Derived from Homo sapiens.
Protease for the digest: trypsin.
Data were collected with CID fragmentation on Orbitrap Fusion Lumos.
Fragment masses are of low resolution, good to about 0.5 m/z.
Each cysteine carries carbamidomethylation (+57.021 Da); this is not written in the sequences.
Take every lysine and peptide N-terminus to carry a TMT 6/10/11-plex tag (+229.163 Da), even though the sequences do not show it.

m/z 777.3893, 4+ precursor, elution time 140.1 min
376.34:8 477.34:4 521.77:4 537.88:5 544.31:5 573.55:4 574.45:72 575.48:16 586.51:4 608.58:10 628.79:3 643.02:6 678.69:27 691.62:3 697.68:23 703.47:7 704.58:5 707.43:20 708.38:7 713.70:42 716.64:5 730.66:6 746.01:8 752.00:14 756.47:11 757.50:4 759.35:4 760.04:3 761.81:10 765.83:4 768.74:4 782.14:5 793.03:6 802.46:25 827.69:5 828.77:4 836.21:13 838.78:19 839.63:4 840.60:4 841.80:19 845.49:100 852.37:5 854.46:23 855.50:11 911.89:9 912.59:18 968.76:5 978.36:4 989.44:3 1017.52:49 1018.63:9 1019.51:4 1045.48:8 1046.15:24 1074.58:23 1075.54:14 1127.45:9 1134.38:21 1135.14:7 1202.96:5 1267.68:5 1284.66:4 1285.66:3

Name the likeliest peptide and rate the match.
1) DGAAYFYGPIFIHPEETEHEPTK (prob. 90%)

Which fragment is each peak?
376.34 -> y1; 477.34 -> y2; 574.45 -> y3; 703.47 -> y4; 713.70 -> y10^2+; 782.14 -> y11^2+; 838.78 -> y12^2+; 911.89 -> y13^2+; 608.58 -> y13^3+; 968.76 -> y14^2+; 678.69 -> y15^3+; 697.68 -> y16^3+; 1127.45 -> y17^2+; 752.00 -> y17^3+; 544.31 -> b4; 707.43 -> b5; 854.46 -> b6; 1017.52 -> b7; 1074.58 -> b8; 1284.66 -> b10; 841.80 -> b13^2+; 1134.38 -> b18^2+; 802.46 -> b19^3+; 845.49 -> b20^3+; 575.48 -> y3 isotope; 708.38 -> b5 isotope; 855.50 -> b6 isotope; 1018.63 -> b7 isotope; 1075.54 -> b8 isotope; 1285.66 -> b10 isotope

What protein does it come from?
Protein polybromo-1 (PBRM1, Q86U86), residues 1186 to 1208.

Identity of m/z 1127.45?
The signal at m/z 1127.45 corresponds to y17^2+, namely the last 17 residues (YGPIFIHPEETEHEPTK), charge 2+.

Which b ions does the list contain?
b4, b5, b6, b7, b8, b10, b13, b18, b19 and b20.

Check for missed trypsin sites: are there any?
None were missed.